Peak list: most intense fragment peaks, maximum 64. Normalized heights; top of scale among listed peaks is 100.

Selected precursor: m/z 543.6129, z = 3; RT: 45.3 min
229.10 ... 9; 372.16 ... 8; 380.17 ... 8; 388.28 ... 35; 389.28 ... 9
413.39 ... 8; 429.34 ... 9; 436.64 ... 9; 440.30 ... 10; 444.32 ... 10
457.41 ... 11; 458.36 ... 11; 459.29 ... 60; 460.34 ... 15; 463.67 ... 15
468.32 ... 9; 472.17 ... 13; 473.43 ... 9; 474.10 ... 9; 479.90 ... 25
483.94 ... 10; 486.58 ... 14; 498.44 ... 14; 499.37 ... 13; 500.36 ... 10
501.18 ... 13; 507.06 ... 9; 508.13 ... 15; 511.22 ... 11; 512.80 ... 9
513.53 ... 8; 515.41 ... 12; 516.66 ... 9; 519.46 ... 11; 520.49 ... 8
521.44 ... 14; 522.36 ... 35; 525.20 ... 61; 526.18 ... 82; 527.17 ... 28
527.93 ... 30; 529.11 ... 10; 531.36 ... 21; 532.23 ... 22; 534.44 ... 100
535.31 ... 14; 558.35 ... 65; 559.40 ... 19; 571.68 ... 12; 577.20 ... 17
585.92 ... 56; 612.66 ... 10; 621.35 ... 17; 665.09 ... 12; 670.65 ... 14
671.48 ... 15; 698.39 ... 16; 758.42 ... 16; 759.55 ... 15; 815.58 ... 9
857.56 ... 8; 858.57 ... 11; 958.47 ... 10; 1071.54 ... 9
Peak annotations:
ion	m/z
y3+ +VNR	388.28
y4+ +A	459.29
y5+ +V	558.35
y6+ +L	671.48
y9++ +EDQ	522.36
b8+	958.47
b8++	479.90
b9+ +L	1071.54
b10++ +V	585.92
b11++ +A	621.35
y3+ iso1	389.28
y4+ iso1	460.34
y5+ iso1	559.40
Rank 1: NKDDIEDQLVAVNR (0.99)
Modified residues: none; Chemical formula: C67H113N21O26; Monoisotopic mass: 1627.8166 Da; Bond coverage: 5 of 13; Precursor neutral mass: 1627.817 Da; Order not shown by the fragments: N1-I5, E6-Q8, V12-R14

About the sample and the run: The proteins had been digested by trypsin. Acquired on LTQ Orbitrap Velos with CID. MS2 resolution: low (0.5 m/z tolerance).